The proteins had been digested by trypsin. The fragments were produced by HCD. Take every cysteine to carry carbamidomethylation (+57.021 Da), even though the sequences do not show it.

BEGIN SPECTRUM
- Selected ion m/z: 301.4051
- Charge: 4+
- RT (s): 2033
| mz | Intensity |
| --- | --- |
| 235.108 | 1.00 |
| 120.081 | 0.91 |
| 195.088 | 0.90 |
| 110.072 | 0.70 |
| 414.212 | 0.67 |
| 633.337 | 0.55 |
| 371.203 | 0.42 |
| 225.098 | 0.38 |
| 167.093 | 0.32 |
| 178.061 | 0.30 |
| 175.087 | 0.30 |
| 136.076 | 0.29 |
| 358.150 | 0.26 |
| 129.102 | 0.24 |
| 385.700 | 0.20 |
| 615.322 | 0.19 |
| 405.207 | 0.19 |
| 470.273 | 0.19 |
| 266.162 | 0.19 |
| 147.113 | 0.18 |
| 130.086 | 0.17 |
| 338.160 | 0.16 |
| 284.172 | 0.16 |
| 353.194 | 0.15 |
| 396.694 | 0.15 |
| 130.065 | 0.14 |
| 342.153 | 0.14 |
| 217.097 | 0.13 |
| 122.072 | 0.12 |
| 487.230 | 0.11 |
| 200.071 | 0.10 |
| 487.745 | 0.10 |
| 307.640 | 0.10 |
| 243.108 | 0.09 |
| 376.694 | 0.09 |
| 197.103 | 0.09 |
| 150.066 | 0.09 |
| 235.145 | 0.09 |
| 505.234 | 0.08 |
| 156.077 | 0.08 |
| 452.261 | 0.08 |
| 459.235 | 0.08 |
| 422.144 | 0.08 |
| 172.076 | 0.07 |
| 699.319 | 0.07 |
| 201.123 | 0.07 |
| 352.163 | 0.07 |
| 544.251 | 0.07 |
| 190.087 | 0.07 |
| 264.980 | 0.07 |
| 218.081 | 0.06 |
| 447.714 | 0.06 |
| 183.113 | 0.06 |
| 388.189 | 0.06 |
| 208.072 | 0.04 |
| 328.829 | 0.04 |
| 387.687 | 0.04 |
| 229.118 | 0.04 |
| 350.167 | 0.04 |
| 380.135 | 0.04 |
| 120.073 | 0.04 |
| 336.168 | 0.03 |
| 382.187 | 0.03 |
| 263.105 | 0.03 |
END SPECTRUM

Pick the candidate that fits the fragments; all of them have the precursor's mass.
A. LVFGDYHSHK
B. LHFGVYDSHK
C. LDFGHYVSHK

Option: C; peptide: LDFGHYVSHK.

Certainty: 0.99
Annotated peaks: 235.108 -> int(DF-CO); 120.081 -> imm. F; 195.088 -> int(GH); 110.072 -> imm. H; 414.212 -> y7 2+; 633.337 -> y5; 371.203 -> y3; 225.098 -> int(SH); 167.093 -> int(GH-CO); 136.076 -> imm. Y; 358.150 -> int(GHY); 129.102 -> y1-H2O; 385.700 -> y6 2+; 615.322 -> y5-H2O; 405.207 -> y7-H2O 2+; 470.273 -> y4; 266.162 -> y2-H2O; 147.113 -> y1; 130.086 -> y1-NH3; 284.172 -> y2; 353.194 -> y3-H2O; 487.230 -> int(HYVS); 487.745 -> y8 2+; 376.694 -> y6-H2O 2+; 197.103 -> int(SH-CO); 452.261 -> y4-H2O; 201.123 -> a2; 229.118 -> b2; 263.105 -> int(DF)